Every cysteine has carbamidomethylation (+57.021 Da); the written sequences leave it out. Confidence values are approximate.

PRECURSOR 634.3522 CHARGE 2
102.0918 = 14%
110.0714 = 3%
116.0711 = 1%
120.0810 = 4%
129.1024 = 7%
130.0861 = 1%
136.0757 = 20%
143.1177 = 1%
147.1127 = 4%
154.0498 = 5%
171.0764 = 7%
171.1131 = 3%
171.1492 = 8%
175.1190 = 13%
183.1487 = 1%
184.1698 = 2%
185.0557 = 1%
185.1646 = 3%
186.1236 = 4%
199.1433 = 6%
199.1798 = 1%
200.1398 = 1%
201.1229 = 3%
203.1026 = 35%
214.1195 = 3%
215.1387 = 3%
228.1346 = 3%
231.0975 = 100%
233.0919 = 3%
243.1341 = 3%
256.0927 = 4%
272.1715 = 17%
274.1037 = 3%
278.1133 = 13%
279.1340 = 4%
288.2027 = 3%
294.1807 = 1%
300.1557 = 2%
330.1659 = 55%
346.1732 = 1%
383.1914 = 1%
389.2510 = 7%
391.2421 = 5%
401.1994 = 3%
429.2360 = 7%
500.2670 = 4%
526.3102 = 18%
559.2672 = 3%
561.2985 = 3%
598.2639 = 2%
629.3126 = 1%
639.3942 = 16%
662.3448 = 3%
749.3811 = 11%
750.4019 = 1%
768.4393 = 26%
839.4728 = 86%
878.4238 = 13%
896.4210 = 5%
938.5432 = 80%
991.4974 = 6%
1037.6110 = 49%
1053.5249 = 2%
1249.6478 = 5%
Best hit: SE[+14.0157]VVAEIHTLR
Match probability: 90%
PTMs: methylation on E2
Error: -2.6 ppm
Cleavages seen: 9 of 10
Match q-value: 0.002
Neutral mass: 1266.690 Da
Explained peaks: {"b2": 231.0975, "y7": 839.4728, "y8": 938.5432, "b3": 330.1659, "y9": 1037.6110, "a2": 203.1026, "y6": 768.4393, "y4": 526.3102, "y5": 639.3942, "y1": 175.1190, "VV-CO internal": 171.1492, "b4": 429.2360, "y3": 389.2510, "VV internal": 199.1433, "b5": 500.2670, "Imm-H": 110.0714, "VA internal": 171.1131, "TL internal": 215.1387, "y2": 288.2027, "E[+14.0157]V internal": 243.1341, "VAE internal": 300.1557, "b6": 629.3126, "VA-CO internal": 143.1177}

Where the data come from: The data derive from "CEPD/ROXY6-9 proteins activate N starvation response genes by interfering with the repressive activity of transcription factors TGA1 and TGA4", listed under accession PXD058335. The analysed material came from Arabidopsis thaliana. Sample details: strain: Col-0; material: root; treatment: biotin 150 µM, 1 h; extract: streptavidin pull-down of biotinylated proteins. Proteolysis was carried out with trypsin. What were the spectra measured on? Q Exactive HF. Fragment m/z values are singly charged equivalents where a charge could be assigned, and as recorded otherwise.